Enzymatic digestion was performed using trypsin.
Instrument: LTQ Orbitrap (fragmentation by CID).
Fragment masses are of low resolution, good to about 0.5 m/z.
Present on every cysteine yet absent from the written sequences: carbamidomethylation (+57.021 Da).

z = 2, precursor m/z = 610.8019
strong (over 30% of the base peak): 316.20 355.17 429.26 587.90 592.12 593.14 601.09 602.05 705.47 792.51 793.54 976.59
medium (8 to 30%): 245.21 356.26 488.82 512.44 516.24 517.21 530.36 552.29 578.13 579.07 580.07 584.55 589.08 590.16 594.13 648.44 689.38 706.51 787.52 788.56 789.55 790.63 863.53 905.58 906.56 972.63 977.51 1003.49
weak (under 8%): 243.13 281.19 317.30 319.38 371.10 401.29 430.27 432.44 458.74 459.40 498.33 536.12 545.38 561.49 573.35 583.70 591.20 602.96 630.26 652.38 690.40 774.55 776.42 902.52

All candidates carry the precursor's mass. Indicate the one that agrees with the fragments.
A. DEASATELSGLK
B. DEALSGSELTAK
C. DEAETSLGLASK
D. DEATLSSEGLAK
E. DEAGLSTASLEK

Choice B, DEALSGSELTAK. Match counts for b and y ions: 7 for A, 17 for B, 7 for C, 8 for D and 7 for E.

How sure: 99%
Identified fragments:
319.38  y3
432.44  y4
561.49  y5
648.44  y6
705.47  y7
792.51  y8
905.58  y9
976.59  y10
488.82  y10 2+
245.21  b2
316.20  b3
429.26  b4
516.24  b5
573.35  b6
902.52  b9
1003.49  b10
774.55  y8-H2O
498.33  b5-H2O
401.29  a4
545.38  a6
430.27  b4 isotope
706.51  y7 isotope
793.54  y8 isotope
906.56  y9 isotope
977.51  y10 isotope